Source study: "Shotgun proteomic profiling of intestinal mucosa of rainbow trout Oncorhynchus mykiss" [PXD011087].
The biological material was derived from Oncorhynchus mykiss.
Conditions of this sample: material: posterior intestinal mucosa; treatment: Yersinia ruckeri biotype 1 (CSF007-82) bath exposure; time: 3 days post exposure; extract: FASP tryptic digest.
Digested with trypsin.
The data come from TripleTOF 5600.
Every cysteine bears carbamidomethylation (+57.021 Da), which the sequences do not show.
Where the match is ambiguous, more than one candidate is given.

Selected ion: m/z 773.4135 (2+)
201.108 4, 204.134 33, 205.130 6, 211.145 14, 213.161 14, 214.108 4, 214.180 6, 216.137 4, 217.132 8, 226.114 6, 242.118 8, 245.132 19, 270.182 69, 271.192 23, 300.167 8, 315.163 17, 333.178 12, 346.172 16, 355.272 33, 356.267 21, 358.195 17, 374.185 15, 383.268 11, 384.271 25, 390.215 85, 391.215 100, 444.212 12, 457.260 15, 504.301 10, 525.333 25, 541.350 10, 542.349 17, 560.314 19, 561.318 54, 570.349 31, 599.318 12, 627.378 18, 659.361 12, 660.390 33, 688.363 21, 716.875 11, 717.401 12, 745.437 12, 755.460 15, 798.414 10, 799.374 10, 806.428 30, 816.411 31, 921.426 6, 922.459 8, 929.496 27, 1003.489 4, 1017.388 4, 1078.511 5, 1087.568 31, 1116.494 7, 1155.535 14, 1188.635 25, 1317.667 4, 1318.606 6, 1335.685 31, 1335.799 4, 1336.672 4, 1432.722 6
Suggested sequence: LPFTGTIQGGLQEGK [0.99]
Mods: none | Formula: C69H112N18O22 | Theoretical neutral mass: 1544.8199 Da | Precursor error: -4.8 ppm | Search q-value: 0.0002 | Neutral mass: 1544.812 Da | Order not shown by the fragments: G5-T6, G9-Q12, G14-K15
Annotated peaks:
204.134 → y2
333.178 → y3
688.363 → y7
816.411 → y8
929.496 → y9
1087.568 → y11
1188.635 → y12
1335.685 → y13
1432.722 → y14
716.875 → y14^2
211.145 → b2
315.163 → y3-18
444.212 → y4-17
798.414 → y8-18
1317.667 → y13-18
599.318 → b6-18